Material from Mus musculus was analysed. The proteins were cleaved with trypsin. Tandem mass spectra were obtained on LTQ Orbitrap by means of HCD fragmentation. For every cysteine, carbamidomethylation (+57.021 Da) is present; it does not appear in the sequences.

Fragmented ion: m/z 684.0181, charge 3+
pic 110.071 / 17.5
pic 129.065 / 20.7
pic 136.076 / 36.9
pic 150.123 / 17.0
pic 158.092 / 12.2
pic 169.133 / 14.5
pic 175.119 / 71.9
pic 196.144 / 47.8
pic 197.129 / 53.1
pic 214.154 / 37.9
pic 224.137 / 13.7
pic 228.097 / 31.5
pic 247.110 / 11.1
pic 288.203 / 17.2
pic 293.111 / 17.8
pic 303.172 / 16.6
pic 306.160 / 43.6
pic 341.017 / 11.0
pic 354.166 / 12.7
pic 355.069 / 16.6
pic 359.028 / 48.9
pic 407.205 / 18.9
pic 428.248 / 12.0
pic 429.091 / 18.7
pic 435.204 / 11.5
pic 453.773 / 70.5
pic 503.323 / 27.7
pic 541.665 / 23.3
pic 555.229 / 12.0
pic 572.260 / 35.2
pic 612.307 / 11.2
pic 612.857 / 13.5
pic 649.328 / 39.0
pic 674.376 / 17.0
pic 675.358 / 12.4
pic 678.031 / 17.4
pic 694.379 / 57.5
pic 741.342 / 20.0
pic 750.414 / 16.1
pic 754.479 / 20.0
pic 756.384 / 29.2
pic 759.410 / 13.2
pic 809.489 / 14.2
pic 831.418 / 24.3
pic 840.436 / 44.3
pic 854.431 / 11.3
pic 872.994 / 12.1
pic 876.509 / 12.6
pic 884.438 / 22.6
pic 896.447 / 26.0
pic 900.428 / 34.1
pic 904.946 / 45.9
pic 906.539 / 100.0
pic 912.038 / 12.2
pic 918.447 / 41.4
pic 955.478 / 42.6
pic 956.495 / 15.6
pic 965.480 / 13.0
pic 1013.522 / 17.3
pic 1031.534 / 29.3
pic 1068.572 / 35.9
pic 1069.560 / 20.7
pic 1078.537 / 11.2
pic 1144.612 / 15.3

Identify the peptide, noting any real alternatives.
1. QIEYEYK[Dimethyl]LAQALHEMR [0.90]

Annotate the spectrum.
175.119 (y1) | 306.160 (y2) | 435.204 (y3) | 572.260 (y4) | 756.384 (y6) | 884.438 (y7) | 955.478 (y8) | 1068.572 (y9) | 612.857 (y10²⁺) | 694.379 (y11²⁺) | 840.436 (y13²⁺) | 904.946 (y14²⁺) | 158.092 (y1-NH3) | 555.229 (y4-NH3) | 831.418 (y13-H2O²⁺) | 896.447 (y14-NH3²⁺) | 224.137 (b2-H2O) | 354.166 (b3-NH3) | 965.480 (b7-NH3) | 1078.537 (b8-NH3) | 214.154 (a2) | 293.111 (int. EY) | 612.307 (int. YEYK[Dimethyl]) | 110.071 (immonium H) | 136.076 (immonium Y)

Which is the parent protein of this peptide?
Lamin-B1 (Lmnb1, P14733), residues 236 to 251.

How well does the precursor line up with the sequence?
Calculated m/z 684.0191 implies an error of -1.4 ppm.

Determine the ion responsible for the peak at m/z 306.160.
The ion y2 gives the peak at m/z 306.160; it corresponds to the last 2 residues (MR), charge 1+.

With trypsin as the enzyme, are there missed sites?
Zero missed sites.